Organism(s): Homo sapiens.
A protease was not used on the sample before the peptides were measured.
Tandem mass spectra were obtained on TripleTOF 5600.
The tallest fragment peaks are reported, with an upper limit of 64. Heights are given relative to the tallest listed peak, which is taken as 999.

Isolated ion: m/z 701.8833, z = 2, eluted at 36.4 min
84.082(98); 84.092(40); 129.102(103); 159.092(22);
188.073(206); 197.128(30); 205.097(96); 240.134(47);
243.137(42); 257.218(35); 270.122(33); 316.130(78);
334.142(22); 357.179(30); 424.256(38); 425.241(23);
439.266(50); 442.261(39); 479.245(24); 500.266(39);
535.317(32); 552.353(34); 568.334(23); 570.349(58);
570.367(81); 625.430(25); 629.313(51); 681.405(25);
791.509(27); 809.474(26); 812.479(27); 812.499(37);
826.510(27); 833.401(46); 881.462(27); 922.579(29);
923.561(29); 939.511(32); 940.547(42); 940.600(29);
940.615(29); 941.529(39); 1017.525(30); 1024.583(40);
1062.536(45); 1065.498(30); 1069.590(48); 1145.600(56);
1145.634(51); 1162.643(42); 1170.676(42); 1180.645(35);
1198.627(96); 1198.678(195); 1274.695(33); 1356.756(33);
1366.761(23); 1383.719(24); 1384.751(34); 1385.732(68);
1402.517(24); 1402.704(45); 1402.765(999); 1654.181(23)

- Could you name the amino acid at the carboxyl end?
  W, that is, tryptophan.

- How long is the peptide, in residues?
  11 amino acid residues.

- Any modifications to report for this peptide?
  Nope.

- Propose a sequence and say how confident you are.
  KEKAIKELEEW [0.99]

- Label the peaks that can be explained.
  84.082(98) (immonium K-17); 84.092(40) (?); 129.102(103) (?); 159.092(22) (immonium W);
188.073(206) (?); 197.128(30) (?); 205.097(96) (y1); 240.134(47) (b2-18);
243.137(42) (?); 257.218(35) (?); 270.122(33) (?); 316.130(78) (y2-18);
334.142(22) (y2); 357.179(30) (?); 424.256(38) (?); 425.241(23) (?);
439.266(50) (b4-18); 442.261(39) (?); 479.245(24) (?); 500.266(39) (y8-18^2);
535.317(32) (b9^2); 552.353(34) (b5-18); 568.334(23) (?); 570.349(58) (?);
570.367(81) (b5); 625.430(25) (?); 629.313(51) (y10-17^2); 681.405(25) (?);
791.509(27) (?); 809.474(26) (b7-18); 812.479(27) (?); 812.499(37) (?);
826.510(27) (?); 833.401(46) (y6); 881.462(27) (?); 922.579(29) (b8-18);
923.561(29) (b8-17); 939.511(32) (?); 940.547(42) (?); 940.600(29) (b8);
940.615(29) (?); 941.529(39) (?); 1017.525(30) (y8); 1024.583(40) (?);
1062.536(45) (?); 1065.498(30) (?); 1069.590(48) (?); 1145.600(56) (?);
1145.634(51) (y9); 1162.643(42) (?); 1170.676(42) (a10); 1180.645(35) (b10-18);
1198.627(96) (?); 1198.678(195) (b10); 1274.695(33) (y10); 1356.756(33) (?);
1366.761(23) (?); 1383.719(24) (?); 1384.751(34) (?); 1385.732(68) (?);
1402.517(24) (?); 1402.704(45) (?); 1402.765(999) (p); 1654.181(23) (?)

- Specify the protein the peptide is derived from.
  Clathrin light chain A (CLTA, P09496), residues 136 to 146.

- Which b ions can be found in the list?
  b5, b8, b9 and b10.